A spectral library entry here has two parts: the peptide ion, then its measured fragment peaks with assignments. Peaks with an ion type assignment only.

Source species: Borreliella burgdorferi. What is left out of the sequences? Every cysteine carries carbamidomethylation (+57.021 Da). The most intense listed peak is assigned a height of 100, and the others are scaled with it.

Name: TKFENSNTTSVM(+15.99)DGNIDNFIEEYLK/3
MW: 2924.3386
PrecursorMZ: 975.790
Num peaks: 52
120.081 13 imm. F
129.102 78 y1-H2O
130.086 11 y1-NH3
136.076 15 imm. Y
147.113 22 y1
230.078 10 int DN
230.150 31 b2
243.134 20 int IE
260.197 17 y2
263.070 13 int M(+15.99)D
287.099 8 int DGN
317.146 12 int NTT
320.092 8 int M(+15.99)DG
372.176 7 int IEE
377.147 14 int DNF
377.220 8 b3
422.156 8 int EEY
423.261 24 y3
434.135 10 int M(+15.99)DGN
490.230 7 int IDNF
506.262 9 b4
534.292 8 y4-H2O
546.752 8 b10-H2O++
552.303 28 y4
681.346 54 y5
707.337 10 b6
794.430 37 y6
804.345 7 b7-NH3
821.380 11 b7
922.431 11 b8
941.497 27 y7
1005.462 7 b9-H2O
1023.475 18 b9
1055.542 40 y8
1092.499 19 b10-H2O
1093.495 22 b10-H2O isotope
1110.506 22 b10
1152.559 9 y9-H2O
1153.554 11 y9-H2O isotope
1170.569 100 y9
1191.560 14 b11-H2O
1209.576 22 b11
1283.651 34 y10
1380.659 7 y11-NH3
1397.696 13 y11
1398.699 15 y11 isotope
1437.681 10 y12-NH3
1454.718 22 y12
1552.726 9 y13-NH3
1569.740 26 y13
1652.794 10 y14-CH4SO
1653.787 13 y14-CH4SO isotope
Estimated probability: 99%